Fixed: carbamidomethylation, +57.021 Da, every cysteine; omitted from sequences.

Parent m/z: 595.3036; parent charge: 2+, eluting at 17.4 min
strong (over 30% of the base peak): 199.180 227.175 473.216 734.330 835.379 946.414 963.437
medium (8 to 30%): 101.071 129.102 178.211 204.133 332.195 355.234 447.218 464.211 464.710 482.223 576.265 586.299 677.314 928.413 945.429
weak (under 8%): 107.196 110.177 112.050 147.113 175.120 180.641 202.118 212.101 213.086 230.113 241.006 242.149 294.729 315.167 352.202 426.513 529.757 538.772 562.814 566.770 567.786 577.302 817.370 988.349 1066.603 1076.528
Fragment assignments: {"y1": 147.113, "y2": 204.133, "y3": 332.195, "y4": 447.218, "y5": 576.265, "y6": 677.314, "y7": 734.330, "y8": 835.379, "y9": 963.437, "y9^2+": 482.223, "y10": 1076.528, "y10^2+": 538.772, "b2": 227.175, "b3": 355.234, "y1-H2O": 129.102, "y3-NH3": 315.167, "y8-H2O": 817.370, "y9-H2O": 945.429, "y9-NH3": 946.414, "y9-H2O^2+": 473.216, "y10-H2O^2+": 529.757, "a2": 199.180, "parent-H2O^2+": 586.299, "int QT-CO": 202.118, "int QT-H2O": 212.101, "int QT": 230.113, "int LQ": 242.149, "imm Q": 101.071}
First choice: LLQTGTEDQGK (confidence 90%)
PTMs: none; Explained intensity: 84%; Bond coverage: 10 of 10; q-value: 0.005; Measured neutral mass: 1188.593 Da; Order not fixed by the main ion series: none

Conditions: Sample conditions: run type: standard; material: synthetic tryptic peptide pool. Instrument: Orbitrap Fusion ETD (fragmentation by HCD). Sample: chemically synthesised peptides.